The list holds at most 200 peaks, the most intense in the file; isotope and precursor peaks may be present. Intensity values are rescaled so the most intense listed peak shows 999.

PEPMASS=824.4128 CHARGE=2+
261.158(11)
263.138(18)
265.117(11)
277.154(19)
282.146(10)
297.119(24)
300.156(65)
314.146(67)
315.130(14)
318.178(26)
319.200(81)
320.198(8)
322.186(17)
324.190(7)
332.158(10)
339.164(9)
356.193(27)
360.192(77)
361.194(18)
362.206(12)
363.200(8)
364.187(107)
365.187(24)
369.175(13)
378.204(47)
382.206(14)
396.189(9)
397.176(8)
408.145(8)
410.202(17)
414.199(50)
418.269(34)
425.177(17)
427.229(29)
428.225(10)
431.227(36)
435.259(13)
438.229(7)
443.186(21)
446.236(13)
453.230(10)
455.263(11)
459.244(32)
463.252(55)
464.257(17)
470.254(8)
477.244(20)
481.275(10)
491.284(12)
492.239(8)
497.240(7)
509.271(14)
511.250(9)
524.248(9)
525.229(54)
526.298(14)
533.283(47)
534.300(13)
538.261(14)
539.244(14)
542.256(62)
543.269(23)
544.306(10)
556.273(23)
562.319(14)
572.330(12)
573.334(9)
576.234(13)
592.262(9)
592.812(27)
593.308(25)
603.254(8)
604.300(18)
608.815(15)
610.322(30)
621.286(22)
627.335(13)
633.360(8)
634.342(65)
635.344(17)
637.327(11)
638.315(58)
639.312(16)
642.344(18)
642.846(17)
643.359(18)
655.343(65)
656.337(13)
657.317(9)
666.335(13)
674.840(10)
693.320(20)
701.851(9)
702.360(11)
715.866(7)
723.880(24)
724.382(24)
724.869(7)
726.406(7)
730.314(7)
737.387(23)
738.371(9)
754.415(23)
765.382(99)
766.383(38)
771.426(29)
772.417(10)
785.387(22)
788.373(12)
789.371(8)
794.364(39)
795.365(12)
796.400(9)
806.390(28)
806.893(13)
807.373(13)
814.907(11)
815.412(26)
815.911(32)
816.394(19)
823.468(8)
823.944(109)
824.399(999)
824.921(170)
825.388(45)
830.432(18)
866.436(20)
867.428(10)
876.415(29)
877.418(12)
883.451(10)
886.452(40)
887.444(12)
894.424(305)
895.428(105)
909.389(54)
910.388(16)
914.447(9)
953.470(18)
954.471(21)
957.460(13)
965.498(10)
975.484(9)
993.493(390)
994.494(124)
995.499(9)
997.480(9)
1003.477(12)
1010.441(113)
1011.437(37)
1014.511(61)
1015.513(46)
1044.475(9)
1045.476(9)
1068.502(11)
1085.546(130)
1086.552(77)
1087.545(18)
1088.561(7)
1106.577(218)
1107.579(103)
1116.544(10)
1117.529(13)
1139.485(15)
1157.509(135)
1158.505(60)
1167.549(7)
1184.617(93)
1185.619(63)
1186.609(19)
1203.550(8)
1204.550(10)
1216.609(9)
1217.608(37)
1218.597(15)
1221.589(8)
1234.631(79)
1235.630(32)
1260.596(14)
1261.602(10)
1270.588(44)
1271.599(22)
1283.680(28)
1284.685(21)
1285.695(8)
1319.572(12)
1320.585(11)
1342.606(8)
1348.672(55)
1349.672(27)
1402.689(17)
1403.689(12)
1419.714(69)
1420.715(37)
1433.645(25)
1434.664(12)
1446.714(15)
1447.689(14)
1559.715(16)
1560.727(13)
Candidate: VEANQLVEMTDVTAK
P(correct): 99%
Could also be: n/a
Precursor mass error: -4.5 ppm
Protein: Dipeptidyl-peptidase (MXAN_0870, Q1DDZ2)
Position in protein: 111-125
Organism: Myxococcus xanthus
Fragment assignments: 319.200 [y(3)+], 418.269 [y(4)+], 634.342 [y(6)+], 765.382 [y(7)+], 894.424 [y(8)+], 993.493 [y(9)+], 1106.577 [y(10)+], 1234.631 [y(11)+], 1348.672 [y(12)+], 674.840 [y(12)++], 1419.714 [y(13)+], 300.156 [b(3)+], 414.199 [b(4)+], 542.256 [b(5)+], 655.343 [b(6)+], 754.415 [b(7)+], 883.451 [b(8)+], 876.415 [y(8)-H2O+], 975.484 [y(9)-H2O+], 1088.561 [y(10)-H2O+], 1217.608 [y(11)-NH3+], 608.815 [y(11)-H2O++], 666.335 [y(12)-NH3++], 1402.689 [y(13)-NH3+], 701.851 [y(13)-NH3++], 282.146 [b(3)-H2O+], 396.189 [b(4)-H2O+], 397.176 [b(4)-NH3+], 524.248 [b(5)-H2O+], 525.229 [b(5)-NH3+], 637.327 [b(6)-H2O+], 638.315 [b(6)-NH3+], 737.387 [b(7)-NH3+], 866.436 [b(8)-NH3+], 815.412 [precursor-H2O++], 815.911 [precursor-NH3++], 297.119 [internal EAN-H2O], 314.146 [internal ANQ], 315.130 [internal EAN], 356.193 [internal NQL], 427.229 [internal ANQL], 443.186 [internal EANQ], 455.263 [internal NQLV], 635.344 [y(6)+ 13C], 766.383 [y(7)+ 13C], 877.418 [y(8)-H2O+ 13C], 895.428 [y(8)+ 13C], 994.494 [y(9)+ 13C], 995.499 [y(9)+ 13C2], 1107.579 [y(10)+ 13C], 1235.630 [y(11)+ 13C], 1349.672 [y(12)+ 13C], 1403.689 [y(13)-NH3+ 13C], 1420.715 [y(13)+ 13C]
Likely co-fragmented peptide: LTYLFTDTTDNSTR/2 at m/z 824.39, with 363.200 [y(3)+], 378.204 [b(3)+], 477.244 [y(4)+], 491.284 [b(4)+], 693.320 [y(6)+], 794.364 [y(7)+], 909.389 [y(8)+], 1010.441 [y(9)+], 1157.509 [y(10)+], 1270.588 [y(11)+]

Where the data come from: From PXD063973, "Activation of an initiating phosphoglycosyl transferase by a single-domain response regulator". Species: Myxococcus xanthus DK 1622. Conditions of this sample: strain: DK1622 background; material: cells. enzyme=trypsin. Instrument: Orbitrap Exploris 480; fragmentation: HCD.